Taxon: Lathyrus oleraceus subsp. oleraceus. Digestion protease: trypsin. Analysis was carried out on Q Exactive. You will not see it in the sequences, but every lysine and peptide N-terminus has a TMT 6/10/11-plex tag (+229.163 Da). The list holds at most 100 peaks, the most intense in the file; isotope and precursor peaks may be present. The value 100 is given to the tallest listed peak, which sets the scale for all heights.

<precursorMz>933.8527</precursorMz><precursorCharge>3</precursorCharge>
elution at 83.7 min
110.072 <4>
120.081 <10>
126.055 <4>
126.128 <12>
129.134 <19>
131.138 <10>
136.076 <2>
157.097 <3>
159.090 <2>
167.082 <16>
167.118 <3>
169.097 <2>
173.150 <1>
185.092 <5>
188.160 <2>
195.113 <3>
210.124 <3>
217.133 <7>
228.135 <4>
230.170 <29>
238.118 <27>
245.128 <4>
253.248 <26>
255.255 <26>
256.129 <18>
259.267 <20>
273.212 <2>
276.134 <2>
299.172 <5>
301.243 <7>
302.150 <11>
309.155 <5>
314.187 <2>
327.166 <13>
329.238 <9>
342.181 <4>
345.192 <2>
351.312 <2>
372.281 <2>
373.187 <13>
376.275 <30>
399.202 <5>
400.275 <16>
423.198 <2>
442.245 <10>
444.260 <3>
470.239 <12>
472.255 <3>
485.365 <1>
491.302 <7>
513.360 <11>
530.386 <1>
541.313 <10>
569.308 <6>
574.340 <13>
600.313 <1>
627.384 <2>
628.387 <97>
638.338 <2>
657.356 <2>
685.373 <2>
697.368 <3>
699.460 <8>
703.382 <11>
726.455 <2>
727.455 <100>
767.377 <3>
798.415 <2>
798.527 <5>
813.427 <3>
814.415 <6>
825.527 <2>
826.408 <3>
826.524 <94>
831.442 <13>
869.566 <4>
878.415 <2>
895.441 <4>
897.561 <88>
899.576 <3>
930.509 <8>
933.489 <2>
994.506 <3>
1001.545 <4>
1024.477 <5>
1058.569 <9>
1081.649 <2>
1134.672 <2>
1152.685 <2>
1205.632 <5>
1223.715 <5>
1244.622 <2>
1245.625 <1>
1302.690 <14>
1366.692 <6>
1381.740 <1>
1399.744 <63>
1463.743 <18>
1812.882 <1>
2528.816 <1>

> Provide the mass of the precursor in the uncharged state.
2798.536 Da; that is (m/z − 1.00728) times 3.

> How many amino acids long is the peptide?
Residues: 23.

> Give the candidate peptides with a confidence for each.
1. VALDVVAPSAALPPFGAVQEM(ox)DK (secure, 99%)

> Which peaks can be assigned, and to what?
120.081: immonium F
126.128: reporter
129.134: reporter
131.138: reporter
157.097: internal PS-CO
167.082: internal PS-H2O
167.118: internal PP-CO
169.097: internal AP
185.092: internal PS
195.113: internal PP
217.133: internal PF-CO
228.135: internal VQ
230.170: intact tag
238.118: internal APS-H2O
245.128: internal PF
256.129: internal APS
276.134: internal FGA
299.172: internal AVQ
301.243: a1
302.150: internal PFG
327.166: internal APSA
329.238: b1
342.181: internal PPF
372.281: a2
373.187: internal PFGA
376.275: y1
399.202: internal PPFG
400.275: b2
470.239: internal PPFGA
472.255: internal PFGAV
485.365: a3
491.302: y2
513.360: b3
569.308: internal PPFGAV
574.340: y3-CH4SO
600.313: internal PFGAVQ
628.387: b4
638.338: y3
699.460: a5
703.382: y4-CH4SO
727.455: b5
767.377: y4
798.527: a6
826.524: b6
831.442: y5-CH4SO
869.566: a7
878.415: y5-NH3
895.441: y5
897.561: b7
930.509: y6-CH4SO
994.506: y6
1001.545: y7-CH4SO
1058.569: y8-CH4SO
1081.649: b9
1134.672: b10-H2O
1152.685: b10
1205.632: y9-CH4SO
1223.715: b11
1302.690: y10-CH4SO
1366.692: y10
1399.744: y11-CH4SO
1463.743: y11

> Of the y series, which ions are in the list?
y1, y2, y3, y4, y5, y6, y10 and y11.

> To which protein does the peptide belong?
EF-hand domain-containing protein (KIW84_074077, A0A9D4VT33, Pisum sativum), residues 275 to 297.

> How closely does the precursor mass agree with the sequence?
Using the theoretical m/z of 933.8504, one obtains an error of +2.5 ppm.

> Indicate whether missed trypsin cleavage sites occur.
It has none.